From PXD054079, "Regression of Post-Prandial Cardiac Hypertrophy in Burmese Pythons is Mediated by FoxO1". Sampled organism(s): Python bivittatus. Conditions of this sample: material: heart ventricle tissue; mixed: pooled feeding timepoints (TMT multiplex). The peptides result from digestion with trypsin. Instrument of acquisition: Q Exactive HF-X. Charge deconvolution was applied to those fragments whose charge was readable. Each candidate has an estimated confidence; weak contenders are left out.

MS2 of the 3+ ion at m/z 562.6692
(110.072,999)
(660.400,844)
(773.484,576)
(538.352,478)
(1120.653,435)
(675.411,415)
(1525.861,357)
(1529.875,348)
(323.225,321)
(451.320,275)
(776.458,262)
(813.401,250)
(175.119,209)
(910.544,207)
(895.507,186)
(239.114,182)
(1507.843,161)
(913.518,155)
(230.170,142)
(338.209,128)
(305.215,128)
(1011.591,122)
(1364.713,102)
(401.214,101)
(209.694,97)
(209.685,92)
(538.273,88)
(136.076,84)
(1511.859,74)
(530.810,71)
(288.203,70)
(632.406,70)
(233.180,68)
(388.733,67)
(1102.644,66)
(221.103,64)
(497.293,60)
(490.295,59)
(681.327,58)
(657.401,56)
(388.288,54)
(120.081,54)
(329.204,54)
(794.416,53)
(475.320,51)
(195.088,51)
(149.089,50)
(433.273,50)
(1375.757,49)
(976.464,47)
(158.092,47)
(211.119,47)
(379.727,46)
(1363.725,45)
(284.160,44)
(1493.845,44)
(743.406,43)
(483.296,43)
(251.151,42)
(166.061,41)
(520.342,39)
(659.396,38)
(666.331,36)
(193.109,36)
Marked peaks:
- 110.072: imm. H
- 211.119: internal-HT-CO
- 221.103: internal-HT-H2O
- 239.114: internal-HT
- 251.151: internal-IH
- 305.215: intact tag
- 329.204: y3-H2O++
- 338.209: y3++
- 379.727: y4-H2O++
- 388.733: y4++
- 433.273: b2+
- 451.320: y1+
- 490.295: b3+
- 497.293: b8-H2O++
- 520.342: y2-H2O+
- 538.352: y2+
- 632.406: a5+
- 657.401: y3-H2O+
- 660.400: b5+
- 675.411: y3+
- 773.484: b6+
- 776.458: y4+
- 895.507: y5-H2O+
- 910.544: b7+
- 913.518: y5+
- 1011.591: b8+
Interpretation: [+304.2071]-GAGAVIHTHSK[+304.2071]
Confidence: 99%
Mods: a TMTpro tag on the N-terminus and a TMTpro tag on K11
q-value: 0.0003
Source protein: Methylthioribulose-1-phosphate dehydratase (APIP, A0A9F2KWJ5)